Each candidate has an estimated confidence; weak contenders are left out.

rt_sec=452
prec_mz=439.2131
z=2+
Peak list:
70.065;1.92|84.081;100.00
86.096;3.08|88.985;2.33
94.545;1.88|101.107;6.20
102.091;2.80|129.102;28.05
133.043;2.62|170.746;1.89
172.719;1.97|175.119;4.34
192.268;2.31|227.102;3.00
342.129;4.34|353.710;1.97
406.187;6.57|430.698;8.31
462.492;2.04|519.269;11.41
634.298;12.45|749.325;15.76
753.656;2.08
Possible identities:
* KDDIC[+57.0215]AR [secure]
Modifications: carbamidomethylation on C5
Calculated mass: 876.4124 Da
Share of listed intensity explained: 78%
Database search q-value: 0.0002
Measured neutral mass: 876.412 Da
Peak identities: {"84.081": "immonium K-NH3", "86.096": "immonium L/I", "101.107": "a_1", "133.043": "immonium C(cam)", "175.119": "y_1", "227.102": "b_2-NH3", "342.129": "b_3-NH3", "406.187": "y_3", "430.698": "parent-NH3 2+", "519.269": "y_4", "634.298": "y_5", "749.325": "y_6"}

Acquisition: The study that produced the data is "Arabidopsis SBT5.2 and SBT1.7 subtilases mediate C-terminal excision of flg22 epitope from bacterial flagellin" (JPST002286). The study sought Arabidopsis apoplastic proteases that cleave bacterial flagellin at the C-terminus of the flg22 epitope. Proteins secreted into submerged culture medium were separated by native two-dimensional electrophoresis, active gel pieces were found with a fluorescence-quenching substrate and identified by in-gel digestion proteomics. Flagellin digests made with medium from wild-type and subtilase mutant plants were compared, and the leaf apoplast proteome was compared with the submerged culture medium proteome. Sample details: organism: Arabidopsis thaliana; strain: Columbia; material: native 2D gel piece of submerged culture medium; genotype: wild type; medium: B5 liquid medium with 1% sucrose; extract: in-gel Lys-C/trypsin digest. Proteolysis: trypsin. Spectra were recorded on Q Exactive using HCD fragmentation.